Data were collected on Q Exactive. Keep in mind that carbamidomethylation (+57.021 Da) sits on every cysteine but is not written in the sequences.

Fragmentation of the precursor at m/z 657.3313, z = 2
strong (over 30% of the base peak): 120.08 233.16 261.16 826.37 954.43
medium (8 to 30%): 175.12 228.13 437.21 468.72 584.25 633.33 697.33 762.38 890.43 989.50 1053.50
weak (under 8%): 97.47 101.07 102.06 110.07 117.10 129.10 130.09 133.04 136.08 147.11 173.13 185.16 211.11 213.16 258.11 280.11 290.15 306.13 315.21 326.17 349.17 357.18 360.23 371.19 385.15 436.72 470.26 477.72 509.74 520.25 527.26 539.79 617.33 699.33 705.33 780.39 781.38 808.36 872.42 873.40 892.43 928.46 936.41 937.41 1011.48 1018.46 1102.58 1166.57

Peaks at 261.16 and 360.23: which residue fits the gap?
Observed difference: 99.07. Matching residue: valine (V). Residue mass: 99.07.

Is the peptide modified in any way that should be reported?
Yes. Modification entry: oxidation on M7.

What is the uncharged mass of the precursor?
With 1.00728 as the proton mass, (m/z − 1.00728) × 2 = 1312.648 Da.

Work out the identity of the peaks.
{"y1 +R": 175.12, "y2 +D": 290.15, "y3 +F": 437.21, "y4 +M(+15.99)": 584.25, "y5 +I": 697.33, "y5 2+": 349.17, "y6 +E": 826.37, "y7 +Q": 954.43, "y7 2+": 477.72, "y8 +V": 1053.50, "y8 2+": 527.26, "b2 +FL": 261.16, "b3 +V": 360.23, "b5 +QE": 617.33, "y4-CH4SO": 520.25, "y5-CH4SO": 633.33, "y6-CH4SO": 762.38, "y6-H2O": 808.36, "y7-CH4SO": 890.43, "y7-H2O": 936.41, "y7-NH3": 937.41, "y7-H2O 2+": 468.72, "y8-CH4SO": 989.50, "y9-CH4SO": 1102.58, "a2": 233.16, "LV-CO internal": 185.16, "LV internal": 213.16, "VQ internal": 228.13, "QE internal": 258.11, "VQE internal": 357.18, "QEI internal": 371.19, "LVQE internal": 470.26, "Imm-Q": 101.07, "Imm-E": 102.06, "Imm-F": 120.08}

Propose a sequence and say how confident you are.
FLVQEIM(+15.99)FDR
Est. probability: 99%

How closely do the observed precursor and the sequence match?
That is an error of -0.4 ppm, since the calculated m/z is 657.3316.